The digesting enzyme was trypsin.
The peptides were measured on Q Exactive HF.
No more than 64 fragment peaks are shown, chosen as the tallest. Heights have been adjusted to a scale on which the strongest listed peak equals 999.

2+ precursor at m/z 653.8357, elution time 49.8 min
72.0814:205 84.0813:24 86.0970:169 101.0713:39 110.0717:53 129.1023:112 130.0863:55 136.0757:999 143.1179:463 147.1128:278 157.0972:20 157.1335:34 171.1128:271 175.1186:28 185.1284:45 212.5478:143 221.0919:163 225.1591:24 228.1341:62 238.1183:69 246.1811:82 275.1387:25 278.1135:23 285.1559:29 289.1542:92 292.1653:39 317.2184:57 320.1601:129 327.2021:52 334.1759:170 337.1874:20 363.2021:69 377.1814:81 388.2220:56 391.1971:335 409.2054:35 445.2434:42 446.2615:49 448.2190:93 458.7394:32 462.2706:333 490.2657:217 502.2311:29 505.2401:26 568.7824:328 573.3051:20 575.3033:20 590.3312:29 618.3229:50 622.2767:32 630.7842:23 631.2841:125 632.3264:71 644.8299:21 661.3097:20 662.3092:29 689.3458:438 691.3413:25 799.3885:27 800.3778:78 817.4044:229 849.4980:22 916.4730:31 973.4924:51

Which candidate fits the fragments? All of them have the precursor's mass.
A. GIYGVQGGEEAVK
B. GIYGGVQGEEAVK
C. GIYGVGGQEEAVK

The answer is A.

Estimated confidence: high, 99%
Interpreted peaks: immonium V = 72.0814; immonium K-NH3 = 84.0813; immonium L/I = 86.0970; immonium Q = 101.0713; y1-H2O = 129.1023; y1-NH3 = 130.0863; immonium Y = 136.0757; a2 = 143.1179; y1 = 147.1128; internal GV = 157.0972; b2 = 171.1128; internal YG = 221.0919; internal VQ = 228.1341; y2 = 246.1811; internal GVQ = 285.1559; y3 = 317.2184; internal YGV = 320.1601; b3 = 334.1759; a4 = 363.2021; b4 = 391.1971; y8²⁺ = 409.2054; y4 = 446.2615; internal YGVQ = 448.2190; y9²⁺ = 458.7394; a5 = 462.2706; b5 = 490.2657; y11²⁺ = 568.7824; y5 = 575.3033; a6 = 590.3312; b6 = 618.3229; y6 = 632.3264; precursor-H2O²⁺ = 644.8299; y7 = 689.3458; y8-H2O = 799.3885; y8-NH3 = 800.3778; y8 = 817.4044; y9 = 916.4730; y10 = 973.4924